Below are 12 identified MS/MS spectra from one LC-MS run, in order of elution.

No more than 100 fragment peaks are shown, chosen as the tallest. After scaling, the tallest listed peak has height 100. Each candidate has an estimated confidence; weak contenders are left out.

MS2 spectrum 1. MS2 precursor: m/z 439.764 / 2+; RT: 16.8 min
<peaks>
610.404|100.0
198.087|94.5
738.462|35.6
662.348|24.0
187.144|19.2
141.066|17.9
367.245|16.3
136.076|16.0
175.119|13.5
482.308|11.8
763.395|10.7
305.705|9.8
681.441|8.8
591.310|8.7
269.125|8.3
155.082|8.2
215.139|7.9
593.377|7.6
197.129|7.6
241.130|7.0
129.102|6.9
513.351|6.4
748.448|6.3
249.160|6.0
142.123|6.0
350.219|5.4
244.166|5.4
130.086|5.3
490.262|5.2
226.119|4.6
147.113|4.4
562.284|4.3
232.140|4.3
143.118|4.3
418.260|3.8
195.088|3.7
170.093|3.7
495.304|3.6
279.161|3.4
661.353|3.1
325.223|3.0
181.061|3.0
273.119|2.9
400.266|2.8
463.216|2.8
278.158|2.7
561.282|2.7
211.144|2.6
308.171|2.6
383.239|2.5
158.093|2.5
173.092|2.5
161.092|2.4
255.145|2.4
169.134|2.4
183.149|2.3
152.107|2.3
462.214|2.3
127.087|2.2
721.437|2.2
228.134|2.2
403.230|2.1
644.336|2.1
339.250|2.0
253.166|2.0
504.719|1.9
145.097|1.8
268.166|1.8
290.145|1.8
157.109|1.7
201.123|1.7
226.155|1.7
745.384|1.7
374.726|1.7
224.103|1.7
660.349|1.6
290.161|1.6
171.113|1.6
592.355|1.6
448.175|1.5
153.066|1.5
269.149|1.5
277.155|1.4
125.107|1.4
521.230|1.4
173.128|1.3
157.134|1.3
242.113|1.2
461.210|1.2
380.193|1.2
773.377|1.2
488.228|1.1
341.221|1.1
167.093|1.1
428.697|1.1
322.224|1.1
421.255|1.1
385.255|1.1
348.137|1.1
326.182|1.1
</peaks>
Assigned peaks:
ion	m/z
y1 +K	147.113
y2 +P	244.166
y3 +R	400.266
y4 +L	513.351
y5 +P	610.404
y5++	305.705
y6 +A	681.441
y6++	341.221
y7 +G	738.462
b1 +(+43.01)-P	141.066
b2 +G	198.087
b3 +A	269.125
y1-H2O	129.102
y1-NH3	130.086
y2-H2O	226.155
y3-NH3	383.239
y5-NH3	593.377
y7-NH3	721.437
a2	170.093
a3	241.130
internal PL-CO	183.149
internal PL	211.144
internal GAP	226.119
internal PLR	367.245
Proposed peptide: (+43.01)-PGAPLRPK
Conf.: very strong
Lower-ranked matches: none found
Protein match: Filamin-A (FLNA, P21333); Protein positions: 271-278

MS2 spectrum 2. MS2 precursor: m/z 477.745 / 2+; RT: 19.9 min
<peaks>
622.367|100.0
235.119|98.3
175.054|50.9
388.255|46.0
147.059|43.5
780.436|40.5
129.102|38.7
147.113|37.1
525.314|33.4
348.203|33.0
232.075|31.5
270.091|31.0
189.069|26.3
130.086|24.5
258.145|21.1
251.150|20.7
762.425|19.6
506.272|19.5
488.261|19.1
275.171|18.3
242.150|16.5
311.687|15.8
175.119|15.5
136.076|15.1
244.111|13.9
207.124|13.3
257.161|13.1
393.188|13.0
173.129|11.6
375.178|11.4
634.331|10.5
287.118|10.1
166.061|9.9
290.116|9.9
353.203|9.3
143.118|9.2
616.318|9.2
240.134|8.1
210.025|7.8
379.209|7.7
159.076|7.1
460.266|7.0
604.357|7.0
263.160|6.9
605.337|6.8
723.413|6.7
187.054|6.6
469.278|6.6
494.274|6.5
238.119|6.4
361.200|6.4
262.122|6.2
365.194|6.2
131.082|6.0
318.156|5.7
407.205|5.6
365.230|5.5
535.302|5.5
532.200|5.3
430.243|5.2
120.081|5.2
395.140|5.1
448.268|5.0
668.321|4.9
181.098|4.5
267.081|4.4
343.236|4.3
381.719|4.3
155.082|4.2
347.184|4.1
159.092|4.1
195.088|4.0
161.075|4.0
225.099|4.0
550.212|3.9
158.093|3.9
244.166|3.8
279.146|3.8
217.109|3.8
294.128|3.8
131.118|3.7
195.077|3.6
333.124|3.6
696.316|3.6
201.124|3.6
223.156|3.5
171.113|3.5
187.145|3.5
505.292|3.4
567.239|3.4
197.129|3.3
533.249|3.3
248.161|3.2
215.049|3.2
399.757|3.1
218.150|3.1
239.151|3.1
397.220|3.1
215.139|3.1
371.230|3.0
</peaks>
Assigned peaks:
ion	m/z
y1 +K	147.113
y2 +Q	275.171
y3 +L	388.255
y4 +H	525.314
y4++	263.160
y5 +P	622.367
y5++	311.687
y6 +T	723.413
y7 +G	780.436
b1 +(+43.01)-M	175.054
b2 +G	232.075
b3 +T	333.124
b5 +PH	567.239
y1-H2O	129.102
y1-NH3	130.086
y2-H2O	257.161
y2-NH3	258.145
y3-NH3	371.230
y5-NH3	605.337
y6-H2O++	353.203
y7-H2O	762.425
y7-H2O++	381.719
a1	147.059
internal GT-CO	131.082
internal GT	159.076
internal PH-CO	207.124
internal HL-CO	223.156
internal PH	235.119
internal LQ	242.150
internal HL	251.150
internal PHL	348.203
internal HLQ	379.209
internal GTPH	393.188
Proposed peptide: (+43.01)-MGTPHLQK
Conf.: very strong
Lower-ranked matches: none found

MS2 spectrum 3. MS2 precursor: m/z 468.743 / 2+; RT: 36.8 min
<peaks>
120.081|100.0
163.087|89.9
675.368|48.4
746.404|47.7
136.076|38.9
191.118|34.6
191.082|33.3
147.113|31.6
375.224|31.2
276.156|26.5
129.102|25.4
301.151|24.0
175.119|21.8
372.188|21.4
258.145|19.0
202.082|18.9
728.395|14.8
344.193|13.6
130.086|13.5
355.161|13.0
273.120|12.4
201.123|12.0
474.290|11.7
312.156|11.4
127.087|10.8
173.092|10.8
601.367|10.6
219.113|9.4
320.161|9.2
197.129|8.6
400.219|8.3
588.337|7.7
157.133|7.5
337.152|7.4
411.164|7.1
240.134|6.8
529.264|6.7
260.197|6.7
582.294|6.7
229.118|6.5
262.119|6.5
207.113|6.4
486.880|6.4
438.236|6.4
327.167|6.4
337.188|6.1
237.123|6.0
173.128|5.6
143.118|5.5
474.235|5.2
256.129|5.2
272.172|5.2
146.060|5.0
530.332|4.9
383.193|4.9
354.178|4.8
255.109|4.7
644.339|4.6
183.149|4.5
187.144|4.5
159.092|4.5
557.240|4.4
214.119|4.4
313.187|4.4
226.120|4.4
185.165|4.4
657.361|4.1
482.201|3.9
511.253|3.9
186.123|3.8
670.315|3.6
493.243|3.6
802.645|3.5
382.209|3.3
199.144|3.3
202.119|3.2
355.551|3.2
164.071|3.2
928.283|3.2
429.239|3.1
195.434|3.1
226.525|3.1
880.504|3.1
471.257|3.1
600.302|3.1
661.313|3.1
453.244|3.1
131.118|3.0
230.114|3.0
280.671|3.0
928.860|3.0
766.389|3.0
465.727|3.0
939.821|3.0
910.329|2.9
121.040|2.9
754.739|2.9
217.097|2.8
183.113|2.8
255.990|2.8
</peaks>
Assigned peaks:
ion	m/z
y1 +K	147.113
y2 +E	276.156
y3 +V	375.224
y4 +V	474.290
y5 +N	588.337
y6 +S	675.368
y7 +A	746.404
b1 +(+43.01)-F	191.082
b2 +A	262.119
y1-H2O	129.102
y1-NH3	130.086
y2-H2O	258.145
y6-H2O	657.361
y7-H2O	728.395
a1	163.087
internal NV-CO	186.123
internal VV	199.144
internal VE-CO	201.123
internal SN	202.082
internal NV	214.119
internal VE	229.118
internal ASN-H2O	255.109
internal ASN	273.120
internal SNV	301.151
internal NVV	313.187
internal ASNV	372.188
internal SNVV	400.219
F immonium	120.081
Proposed peptide: (+43.01)-FASNVVEK
Conf.: very strong
Lower-ranked matches: none found

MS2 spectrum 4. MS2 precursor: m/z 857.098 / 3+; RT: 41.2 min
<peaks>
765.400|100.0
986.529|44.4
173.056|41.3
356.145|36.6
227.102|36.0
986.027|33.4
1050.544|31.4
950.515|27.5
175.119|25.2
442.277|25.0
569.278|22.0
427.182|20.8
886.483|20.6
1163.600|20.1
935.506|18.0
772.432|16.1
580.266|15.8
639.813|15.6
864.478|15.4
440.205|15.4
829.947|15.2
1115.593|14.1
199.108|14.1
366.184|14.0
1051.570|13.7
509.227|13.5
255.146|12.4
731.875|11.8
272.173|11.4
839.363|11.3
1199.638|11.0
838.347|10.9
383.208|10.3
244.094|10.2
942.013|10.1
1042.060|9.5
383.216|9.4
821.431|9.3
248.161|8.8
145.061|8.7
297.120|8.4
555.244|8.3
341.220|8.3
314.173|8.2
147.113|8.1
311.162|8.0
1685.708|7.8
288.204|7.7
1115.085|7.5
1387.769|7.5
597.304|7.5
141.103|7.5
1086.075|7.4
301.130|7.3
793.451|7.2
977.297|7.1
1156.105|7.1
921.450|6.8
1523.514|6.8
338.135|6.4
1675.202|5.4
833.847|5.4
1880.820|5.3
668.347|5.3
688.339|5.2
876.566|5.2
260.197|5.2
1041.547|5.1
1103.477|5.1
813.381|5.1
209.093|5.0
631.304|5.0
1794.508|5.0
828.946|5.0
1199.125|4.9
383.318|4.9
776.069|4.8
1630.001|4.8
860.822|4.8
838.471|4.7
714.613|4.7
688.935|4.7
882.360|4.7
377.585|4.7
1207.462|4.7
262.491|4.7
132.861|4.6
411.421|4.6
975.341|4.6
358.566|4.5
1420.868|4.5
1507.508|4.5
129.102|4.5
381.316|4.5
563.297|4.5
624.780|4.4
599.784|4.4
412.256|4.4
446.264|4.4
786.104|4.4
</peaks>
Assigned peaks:
ion	m/z
y1 +R	175.119
y3 +AH	383.216
y5 +GE	569.278
y6 +V	668.347
y7 +P	765.400
y7++	383.208
y8 +V	864.478
y9 +A	935.506
y14	1387.769
y15++ +R	772.432
y16++ +D	829.947
y17++ +L	886.483
y18++ +Q	950.515
y19++ +A	986.027
y20++ +E	1050.544
y21++ +E	1115.085
y22++ +P	1163.600
y22+++	776.069
y23++ +A	1199.125
b1 +(+43.01)-E	173.056
b2 +A	244.094
y3-NH3	366.184
y16-NH3++	821.431
y18-NH3++	942.013
y20-H2O++	1041.547
b11-H2O++	631.304
a1	145.061
internal PE-CO	199.108
internal PE-H2O	209.093
internal PE	227.102
internal PEE-H2O	338.135
internal GIAV	341.220
internal PEE	356.145
internal APEE	427.182
internal PEEAQ	555.244
y19++ M+1	986.529
y21++ M+1	1115.593
Proposed peptide: (+43.01)-EAPEEAQLDRPGQGIAVPVGEAHR
Conf.: very strong
Lower-ranked matches: none found
Protein match: Solute carrier family 38 member 10 (SLC38A10, Q9HBR0); Protein positions: 473-496

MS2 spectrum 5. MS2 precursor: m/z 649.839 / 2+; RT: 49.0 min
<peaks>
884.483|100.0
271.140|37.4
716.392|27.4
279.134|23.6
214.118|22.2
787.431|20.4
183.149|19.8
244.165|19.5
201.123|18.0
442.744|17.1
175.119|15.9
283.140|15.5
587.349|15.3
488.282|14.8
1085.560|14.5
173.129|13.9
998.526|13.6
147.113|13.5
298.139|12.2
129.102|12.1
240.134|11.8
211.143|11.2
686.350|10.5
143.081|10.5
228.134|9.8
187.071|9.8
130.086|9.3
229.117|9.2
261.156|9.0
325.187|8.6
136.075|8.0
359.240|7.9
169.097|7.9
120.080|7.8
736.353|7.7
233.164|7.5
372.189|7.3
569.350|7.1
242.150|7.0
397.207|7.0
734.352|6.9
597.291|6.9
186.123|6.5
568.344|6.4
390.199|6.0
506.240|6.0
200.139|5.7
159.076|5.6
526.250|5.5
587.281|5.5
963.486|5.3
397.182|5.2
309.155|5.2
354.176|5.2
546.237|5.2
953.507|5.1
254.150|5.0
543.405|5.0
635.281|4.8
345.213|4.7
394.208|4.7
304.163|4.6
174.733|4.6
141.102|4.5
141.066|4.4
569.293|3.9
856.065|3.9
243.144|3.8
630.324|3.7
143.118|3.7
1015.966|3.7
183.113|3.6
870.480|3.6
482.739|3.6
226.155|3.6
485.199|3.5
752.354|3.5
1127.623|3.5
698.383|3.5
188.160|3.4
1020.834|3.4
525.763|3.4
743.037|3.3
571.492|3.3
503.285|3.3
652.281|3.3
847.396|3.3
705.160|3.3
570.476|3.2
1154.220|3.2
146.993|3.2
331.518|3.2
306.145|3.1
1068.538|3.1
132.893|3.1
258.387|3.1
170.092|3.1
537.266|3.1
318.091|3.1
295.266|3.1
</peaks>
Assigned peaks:
ion	m/z
y1 +R	175.119
y3 +AL	359.240
y4 +E	488.282
y5 +V	587.349
y6 +E	716.392
y7 +A	787.431
y8 +P	884.483
y8++	442.744
y9 +N	998.526
y10 +S	1085.560
b2 +(+43.01)-GL	214.118
y6-H2O	698.383
y10-NH3	1068.538
b3-H2O	283.140
b4-H2O	397.182
a2	186.123
internal PAE	298.139
internal PAEV	397.207
internal PAEVE	526.250
internal PAEVEA	597.291
Proposed peptide: (+43.01)-GLSNPAEVEALR
Conf.: very strong
Lower-ranked matches: none found
Protein match: Retinoic acid receptor RXR-alpha (RXRA, P19793); Protein positions: 382-393

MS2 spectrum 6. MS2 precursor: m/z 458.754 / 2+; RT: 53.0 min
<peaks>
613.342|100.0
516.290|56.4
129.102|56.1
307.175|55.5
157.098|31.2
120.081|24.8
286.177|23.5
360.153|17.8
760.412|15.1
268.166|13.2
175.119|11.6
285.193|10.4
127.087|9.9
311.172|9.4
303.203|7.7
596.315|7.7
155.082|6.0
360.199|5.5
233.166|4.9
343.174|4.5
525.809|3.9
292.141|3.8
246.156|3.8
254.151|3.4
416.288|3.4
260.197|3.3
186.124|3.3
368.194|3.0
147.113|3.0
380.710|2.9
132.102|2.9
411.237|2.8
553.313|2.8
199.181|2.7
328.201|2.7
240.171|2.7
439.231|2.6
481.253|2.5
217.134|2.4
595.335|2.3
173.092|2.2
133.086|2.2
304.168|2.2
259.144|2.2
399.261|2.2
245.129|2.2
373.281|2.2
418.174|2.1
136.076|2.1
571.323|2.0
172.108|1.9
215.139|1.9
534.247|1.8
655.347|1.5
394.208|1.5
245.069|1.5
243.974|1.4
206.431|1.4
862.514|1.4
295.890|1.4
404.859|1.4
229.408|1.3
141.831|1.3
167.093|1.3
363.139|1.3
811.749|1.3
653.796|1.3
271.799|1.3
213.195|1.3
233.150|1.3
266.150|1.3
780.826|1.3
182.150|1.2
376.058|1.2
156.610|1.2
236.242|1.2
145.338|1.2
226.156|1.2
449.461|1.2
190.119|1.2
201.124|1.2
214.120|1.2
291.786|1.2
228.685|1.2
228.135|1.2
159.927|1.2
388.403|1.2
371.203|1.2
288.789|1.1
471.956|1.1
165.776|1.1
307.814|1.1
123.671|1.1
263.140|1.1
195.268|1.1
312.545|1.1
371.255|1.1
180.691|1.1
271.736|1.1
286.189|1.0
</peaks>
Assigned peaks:
ion	m/z
y1 +R	175.119
y2 +A	246.156
y3 +N	360.199
y5 +GV	516.290
y6 +P	613.342
y6++	307.175
y7 +F	760.412
y7++	380.710
b1 +(+43.01)-I	157.098
b2 +F	304.168
y3-NH3	343.174
y6-NH3	596.315
a1	129.102
internal PG-CO	127.087
internal PG	155.082
internal VN-CO	186.124
internal VN	214.120
internal FP-CO	217.134
internal FP	245.129
internal PGV	254.151
internal PGVN	368.194
internal PGVNA	439.231
F immonium	120.081
Proposed peptide: (+43.01)-IFPGVNAR
Conf.: very strong
Lower-ranked matches: none found
Protein match: Ubiquitin-like modifier-activating enzyme ATG7 (ATG7, O95352); Protein positions: 424-431

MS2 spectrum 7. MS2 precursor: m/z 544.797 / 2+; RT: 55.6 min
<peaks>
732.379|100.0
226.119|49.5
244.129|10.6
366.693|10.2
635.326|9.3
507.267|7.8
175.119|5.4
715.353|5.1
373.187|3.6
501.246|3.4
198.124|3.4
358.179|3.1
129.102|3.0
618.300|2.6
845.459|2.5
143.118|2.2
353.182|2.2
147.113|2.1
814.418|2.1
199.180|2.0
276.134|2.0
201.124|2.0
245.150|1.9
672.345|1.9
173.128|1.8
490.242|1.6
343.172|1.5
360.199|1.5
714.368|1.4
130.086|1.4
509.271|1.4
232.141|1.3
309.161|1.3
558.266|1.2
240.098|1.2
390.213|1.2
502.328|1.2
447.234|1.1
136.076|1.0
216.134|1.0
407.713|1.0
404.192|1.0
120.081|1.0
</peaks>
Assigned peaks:
ion	m/z
y1 +R	175.119
y2 +G	232.141
y3 +Q	360.199
y4 +F	507.267
y5 +Q	635.326
y6 +P	732.379
y6++	366.693
y7 +I	845.459
b2 +(+43.01)-SL	244.129
y3-NH3	343.172
y4-NH3	490.242
y5-NH3	618.300
y6-NH3	715.353
y6-NH3++	358.179
b2-H2O	226.119
a2	216.134
internal QF	276.134
internal PQF	373.187
internal QFQ	404.192
internal PQFQ	501.246
internal PQFQG	558.266
F immonium	120.081
Proposed peptide: (+43.01)-SLIPQFQGR
Conf.: very strong
Lower-ranked matches: none found
Protein match: Integrin alpha-L (ITGAL, P20701); Protein positions: 658-666

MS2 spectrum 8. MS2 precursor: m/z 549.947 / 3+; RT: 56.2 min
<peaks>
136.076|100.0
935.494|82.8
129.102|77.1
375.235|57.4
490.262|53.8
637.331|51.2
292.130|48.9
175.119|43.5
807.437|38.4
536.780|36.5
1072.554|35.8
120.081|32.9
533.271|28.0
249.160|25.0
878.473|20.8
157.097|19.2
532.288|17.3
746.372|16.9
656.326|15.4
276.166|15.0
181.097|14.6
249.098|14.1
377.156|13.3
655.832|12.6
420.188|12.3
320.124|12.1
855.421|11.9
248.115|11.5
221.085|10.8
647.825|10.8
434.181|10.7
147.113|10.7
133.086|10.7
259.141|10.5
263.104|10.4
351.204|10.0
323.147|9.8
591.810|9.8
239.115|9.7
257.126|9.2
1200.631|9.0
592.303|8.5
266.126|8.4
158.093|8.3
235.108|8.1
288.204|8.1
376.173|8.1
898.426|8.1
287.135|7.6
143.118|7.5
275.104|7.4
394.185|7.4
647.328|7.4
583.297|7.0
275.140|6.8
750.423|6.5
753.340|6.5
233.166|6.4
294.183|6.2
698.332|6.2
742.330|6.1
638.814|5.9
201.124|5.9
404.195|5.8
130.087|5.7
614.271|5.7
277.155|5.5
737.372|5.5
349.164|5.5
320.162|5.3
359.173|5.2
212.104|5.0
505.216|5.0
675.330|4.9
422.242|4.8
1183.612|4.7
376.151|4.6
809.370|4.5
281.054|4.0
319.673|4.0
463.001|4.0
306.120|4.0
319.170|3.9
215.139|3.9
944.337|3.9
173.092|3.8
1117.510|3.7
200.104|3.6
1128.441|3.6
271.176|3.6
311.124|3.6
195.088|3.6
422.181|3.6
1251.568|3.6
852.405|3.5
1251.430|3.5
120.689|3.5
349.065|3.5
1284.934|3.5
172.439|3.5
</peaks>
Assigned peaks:
ion	m/z
y1 +R	175.119
y2 +T	276.166
y3 +V	375.235
y4 +D	490.262
y5 +F	637.331
y5++	319.170
y6 +L	750.423
y7 +G	807.437
y8 +A	878.473
y9 +G	935.494
y10 +H	1072.554
y10++	536.780
y13++ +YQQ	746.372
b1 +(+43.01)-L	157.097
b2 +Y	320.162
b8	898.426
y1-NH3	158.093
y2-NH3	259.141
y11-H2O++	591.810
y11-NH3++	592.303
y12-H2O++	655.832
y12-NH3++	656.326
b6-NH3	753.340
a1	129.102
internal HG	195.088
internal VT	201.124
internal FD-CO	235.108
internal QQ	257.126
internal FD	263.104
internal QH	266.126
internal YQ	292.130
internal QHG	323.147
internal QQH	394.185
internal YQQ	420.188
F immonium	120.081
Y immonium	136.076
Proposed peptide: (+43.01)-LYQQHGAGLFDVTR
Conf.: very strong
Lower-ranked matches: none found
Protein match: Tripeptidyl-peptidase 1 (TPP1, O14773); Protein positions: 507-520

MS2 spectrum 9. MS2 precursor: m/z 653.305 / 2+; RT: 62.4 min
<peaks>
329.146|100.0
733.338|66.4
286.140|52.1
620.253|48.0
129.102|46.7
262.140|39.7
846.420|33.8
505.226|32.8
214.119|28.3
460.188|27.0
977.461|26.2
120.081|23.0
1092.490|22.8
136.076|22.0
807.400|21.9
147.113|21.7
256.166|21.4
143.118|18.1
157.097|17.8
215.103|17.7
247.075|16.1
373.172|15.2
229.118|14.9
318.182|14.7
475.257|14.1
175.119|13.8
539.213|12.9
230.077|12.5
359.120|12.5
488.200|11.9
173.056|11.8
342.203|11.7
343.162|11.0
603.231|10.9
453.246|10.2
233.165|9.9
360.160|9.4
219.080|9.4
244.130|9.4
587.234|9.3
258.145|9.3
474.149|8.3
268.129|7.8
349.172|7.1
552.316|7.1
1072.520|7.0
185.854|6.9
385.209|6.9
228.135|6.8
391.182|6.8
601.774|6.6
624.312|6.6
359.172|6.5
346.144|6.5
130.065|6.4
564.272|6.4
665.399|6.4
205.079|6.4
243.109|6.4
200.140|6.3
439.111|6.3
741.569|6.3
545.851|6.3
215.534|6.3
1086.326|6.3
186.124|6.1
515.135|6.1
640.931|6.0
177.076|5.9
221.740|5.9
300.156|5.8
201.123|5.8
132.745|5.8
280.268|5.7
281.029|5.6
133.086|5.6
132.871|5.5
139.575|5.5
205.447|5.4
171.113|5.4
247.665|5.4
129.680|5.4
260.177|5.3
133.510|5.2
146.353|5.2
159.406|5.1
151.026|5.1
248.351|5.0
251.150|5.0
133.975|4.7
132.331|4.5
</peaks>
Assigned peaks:
ion	m/z
y1 +K	147.113
y2 +D	262.140
y3 +E	391.182
y4 +N	505.226
y5 +D	620.253
y6 +L	733.338
y7 +L	846.420
y8 +M	977.461
y9 +D	1092.490
b2 +(+43.01)-AV	214.119
b3 +D	329.146
b4 +M	460.188
y1-H2O	129.102
y2-H2O	244.130
y3-H2O	373.172
y4-NH3	488.200
y5-NH3	603.231
a2	186.124
internal LD-CO	201.123
internal VD	215.103
internal DM-CO	219.080
internal LD	229.118
internal DN	230.077
internal DM	247.075
internal LLD	342.203
internal LDN	343.162
internal VDM	346.144
internal DNE	359.120
internal DML	360.160
internal DNED	474.149
Proposed peptide: (+43.01)-AVDMLLDNEDK
Conf.: very strong
Lower-ranked matches: none found
Protein match: Vacuolar protein sorting-associated protein 41 homolog (VPS41, P49754); Protein positions: 567-577

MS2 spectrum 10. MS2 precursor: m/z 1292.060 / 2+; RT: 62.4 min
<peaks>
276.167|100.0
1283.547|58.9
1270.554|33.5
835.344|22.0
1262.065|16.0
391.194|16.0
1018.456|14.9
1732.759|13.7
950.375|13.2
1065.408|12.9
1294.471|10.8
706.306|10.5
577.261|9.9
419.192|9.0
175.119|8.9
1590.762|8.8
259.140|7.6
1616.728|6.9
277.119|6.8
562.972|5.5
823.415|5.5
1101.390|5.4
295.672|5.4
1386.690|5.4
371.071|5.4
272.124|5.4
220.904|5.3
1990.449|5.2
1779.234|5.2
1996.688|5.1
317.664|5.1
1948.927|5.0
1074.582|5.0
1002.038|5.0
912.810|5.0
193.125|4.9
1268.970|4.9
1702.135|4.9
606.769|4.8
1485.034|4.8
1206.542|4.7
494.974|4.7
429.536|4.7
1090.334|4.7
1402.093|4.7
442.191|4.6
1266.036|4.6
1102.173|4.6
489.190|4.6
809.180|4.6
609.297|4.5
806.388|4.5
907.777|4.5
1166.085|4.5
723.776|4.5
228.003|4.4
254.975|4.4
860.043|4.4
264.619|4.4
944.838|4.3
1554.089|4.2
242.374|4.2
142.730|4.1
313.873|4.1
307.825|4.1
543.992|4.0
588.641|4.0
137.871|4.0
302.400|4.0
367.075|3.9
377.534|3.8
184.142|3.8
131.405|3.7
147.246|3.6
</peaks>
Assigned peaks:
ion	m/z
y1 +R	175.119
y2 +T	276.167
y3 +D	391.194
y5 +AD	577.261
y6 +E	706.306
y7 +E	835.344
y8 +D	950.375
y9 +D	1065.408
y11 +ND	1294.471
y17++	1018.456
b2 +(+43.01)-EV	272.124
b3 +F	419.192
y2-NH3	259.140
y4-NH3	489.190
b11-NH3	1386.690
b13-NH3	1616.728
parent-NH3++	1283.547
internal FE	277.119
Proposed peptide: (+43.01)-EVFEFRPELVNDDDEEADDTR
Conf.: very strong
Lower-ranked matches: none found
Protein match: Zinc finger CCCH domain-containing protein 15 (ZC3H15, Q8WU90); Protein positions: 293-313

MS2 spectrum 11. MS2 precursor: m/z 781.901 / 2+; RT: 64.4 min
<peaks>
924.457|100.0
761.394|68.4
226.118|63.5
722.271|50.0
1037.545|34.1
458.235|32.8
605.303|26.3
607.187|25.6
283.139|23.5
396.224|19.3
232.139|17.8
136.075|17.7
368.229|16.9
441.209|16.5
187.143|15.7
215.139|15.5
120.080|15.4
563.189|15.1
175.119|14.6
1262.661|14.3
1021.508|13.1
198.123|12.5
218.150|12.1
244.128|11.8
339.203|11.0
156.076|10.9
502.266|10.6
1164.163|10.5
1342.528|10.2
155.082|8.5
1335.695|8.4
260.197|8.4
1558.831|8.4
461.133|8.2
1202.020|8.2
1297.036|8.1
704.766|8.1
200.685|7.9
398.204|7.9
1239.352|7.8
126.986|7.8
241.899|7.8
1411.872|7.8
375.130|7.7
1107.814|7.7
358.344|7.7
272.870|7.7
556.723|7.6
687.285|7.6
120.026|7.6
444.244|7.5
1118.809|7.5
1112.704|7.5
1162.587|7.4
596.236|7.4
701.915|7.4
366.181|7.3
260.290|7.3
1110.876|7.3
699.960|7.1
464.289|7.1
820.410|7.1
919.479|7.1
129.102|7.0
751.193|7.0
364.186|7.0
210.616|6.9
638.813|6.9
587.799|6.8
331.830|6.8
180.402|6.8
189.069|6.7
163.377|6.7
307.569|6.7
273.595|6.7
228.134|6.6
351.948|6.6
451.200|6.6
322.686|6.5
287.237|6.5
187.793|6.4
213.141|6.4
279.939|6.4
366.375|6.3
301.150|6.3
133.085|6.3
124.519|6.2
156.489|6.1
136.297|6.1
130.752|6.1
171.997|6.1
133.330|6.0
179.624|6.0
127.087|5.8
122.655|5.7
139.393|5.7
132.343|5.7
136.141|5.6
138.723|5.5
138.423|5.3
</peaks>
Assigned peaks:
ion	m/z
y1 +R	175.119
y2 +G	232.139
y4 +PE	458.235
y5 +F	605.303
y7 +GV	761.394
y8 +Y	924.457
y9 +L	1037.545
y11 +PQ	1262.661
b2 +(+43.01)-SL	244.128
b3 +G	301.150
b4 +P	398.204
y4-NH3	441.209
b2-H2O	226.118
b3-H2O	283.139
internal PQL	339.203
internal LGPQ	396.224
internal PQLY	502.266
F immonium	120.080
Y immonium	136.075
Proposed peptide: (+43.01)-SLGPQLYGVFPEGR
Conf.: very strong
Lower-ranked matches: none found
Protein match: Choline/ethanolamine kinase (CHKB, Q9Y259); Protein positions: 130-143

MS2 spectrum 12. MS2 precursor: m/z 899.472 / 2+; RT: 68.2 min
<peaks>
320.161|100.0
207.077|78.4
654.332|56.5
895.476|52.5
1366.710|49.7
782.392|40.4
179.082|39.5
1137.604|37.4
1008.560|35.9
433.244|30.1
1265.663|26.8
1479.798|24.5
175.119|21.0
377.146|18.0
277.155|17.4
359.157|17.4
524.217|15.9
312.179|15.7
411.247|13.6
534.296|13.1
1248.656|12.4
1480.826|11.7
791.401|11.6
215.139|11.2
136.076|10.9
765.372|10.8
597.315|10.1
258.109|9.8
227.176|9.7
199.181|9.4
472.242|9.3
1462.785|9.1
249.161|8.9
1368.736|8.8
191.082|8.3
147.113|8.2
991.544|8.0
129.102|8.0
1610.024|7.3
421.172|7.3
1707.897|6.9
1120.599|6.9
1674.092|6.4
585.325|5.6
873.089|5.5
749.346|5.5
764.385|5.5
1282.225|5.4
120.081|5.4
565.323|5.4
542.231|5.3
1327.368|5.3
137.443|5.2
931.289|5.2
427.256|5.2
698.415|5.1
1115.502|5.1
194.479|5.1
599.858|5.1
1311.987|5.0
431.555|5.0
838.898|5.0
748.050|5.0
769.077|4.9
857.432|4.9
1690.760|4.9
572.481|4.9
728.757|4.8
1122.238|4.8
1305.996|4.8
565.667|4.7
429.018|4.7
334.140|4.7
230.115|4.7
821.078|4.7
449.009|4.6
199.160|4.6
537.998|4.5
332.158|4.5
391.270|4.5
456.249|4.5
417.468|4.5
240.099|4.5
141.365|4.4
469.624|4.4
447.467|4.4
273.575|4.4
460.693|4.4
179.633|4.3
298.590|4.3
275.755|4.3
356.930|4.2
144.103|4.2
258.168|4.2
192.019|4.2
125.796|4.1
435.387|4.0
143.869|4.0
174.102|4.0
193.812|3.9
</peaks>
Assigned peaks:
ion	m/z
y1 +R	175.119
y2 +H	312.179
y3 +V	411.247
y5 +GE	597.315
y6 +G	654.332
y7 +Q	782.392
y8 +L	895.476
y9 +L	1008.560
y10 +E	1137.604
y11 +Q	1265.663
y12 +T	1366.710
y13 +L	1479.798
y7-H2O	764.385
y7-NH3	765.372
y9-NH3	991.544
internal TQE	359.157
internal LTQE	472.242
Y immonium	136.076
Proposed peptide: (+42.01)-YLLTQELLQGGEVHR
Conf.: strong
Lower-ranked matches: none found
Protein match: Piezo-type mechanosensitive ion channel component 1 (PIEZO1, Q92508); Protein positions: 1548-1562

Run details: The biological material was derived from Homo sapiens. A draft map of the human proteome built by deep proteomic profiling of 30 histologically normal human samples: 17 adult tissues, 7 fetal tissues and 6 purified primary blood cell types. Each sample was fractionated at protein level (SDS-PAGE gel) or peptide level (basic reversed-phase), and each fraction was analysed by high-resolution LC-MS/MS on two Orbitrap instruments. Conditions of this sample: clinical group: histologically normal; time: adult; material: monocytes; extract: basic reversed-phase peptide fractionation; method: basic reversed-phase fractionation, LTQ Orbitrap Elite; fraction: 21. Digestion was done with trypsin. The method of fragmentation was HCD.